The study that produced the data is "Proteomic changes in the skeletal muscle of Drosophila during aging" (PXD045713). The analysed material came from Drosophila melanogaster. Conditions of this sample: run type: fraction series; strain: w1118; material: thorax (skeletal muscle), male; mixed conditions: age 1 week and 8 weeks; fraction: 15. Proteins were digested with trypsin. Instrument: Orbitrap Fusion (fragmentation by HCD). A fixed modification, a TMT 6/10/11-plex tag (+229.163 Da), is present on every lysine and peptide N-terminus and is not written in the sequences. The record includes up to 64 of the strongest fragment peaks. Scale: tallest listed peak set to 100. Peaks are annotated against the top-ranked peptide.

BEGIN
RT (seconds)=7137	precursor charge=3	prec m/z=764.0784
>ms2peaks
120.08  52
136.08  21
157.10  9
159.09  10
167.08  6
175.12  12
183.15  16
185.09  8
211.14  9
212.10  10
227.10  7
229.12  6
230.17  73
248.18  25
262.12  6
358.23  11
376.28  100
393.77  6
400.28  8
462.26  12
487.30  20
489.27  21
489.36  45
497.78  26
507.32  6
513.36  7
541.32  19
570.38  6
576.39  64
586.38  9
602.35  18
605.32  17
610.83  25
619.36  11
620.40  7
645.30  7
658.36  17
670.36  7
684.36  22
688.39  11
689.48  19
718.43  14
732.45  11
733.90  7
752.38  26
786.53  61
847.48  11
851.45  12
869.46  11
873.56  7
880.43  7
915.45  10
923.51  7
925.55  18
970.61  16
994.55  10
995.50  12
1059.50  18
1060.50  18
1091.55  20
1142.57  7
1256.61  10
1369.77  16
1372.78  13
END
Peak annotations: 376.28 -> y1 | 230.17 -> intact tag | 576.39 -> y3 | 786.53 -> y5 | 120.08 -> imm F | 489.36 -> y2 | 752.38 -> b4 | 136.08 -> imm Y | 689.48 -> y4 | 541.32 -> b3-CH4SO | 1060.50 -> b7 isotope | 1059.50 -> b7 | 605.32 -> b3 | 970.61 -> y7 | 183.15 -> internal-PL-CO | 995.50 -> b7-CH4SO | 851.45 -> b5-CH4SO | 688.39 -> y11++ | 915.45 -> b5 | 1256.61 -> b9-CH4SO | 212.10 -> internal-NP | 211.14 -> internal-PL | 157.10 -> internal-PS-CO | 185.09 -> internal-PS | 873.56 -> y6 | 1142.57 -> b8-CH4SO | 393.77 -> y5++ | 167.08 -> internal-PS-H2O | 262.12 -> internal-FN | 229.12 -> internal-LD
Matches:
1) M(+15.99)LDFYSGFNPSPLSIK 0.99
Modified residues: oxidation on M1; Molecular formula: C101[13C]8H166N20[15N]2O29S; Bonds covered: 11 of 15; From protein: [Pyruvate dehydrogenase (acetyl-transferring)] kinase, mitochondrial (Pdk, P91622); Protein positions: 21-36; Precursor neutral mass: 2289.213 Da; Residues whose order the peaks leave open: M1-D3, S6-G7, F8-N9
Looks chimeric with: FIEVEEDVGALQNELK (3+), giving 619.36 -> b3 | 718.43 -> b4 | 732.45 -> y4 | 847.48 -> b5 | 1091.55 -> b7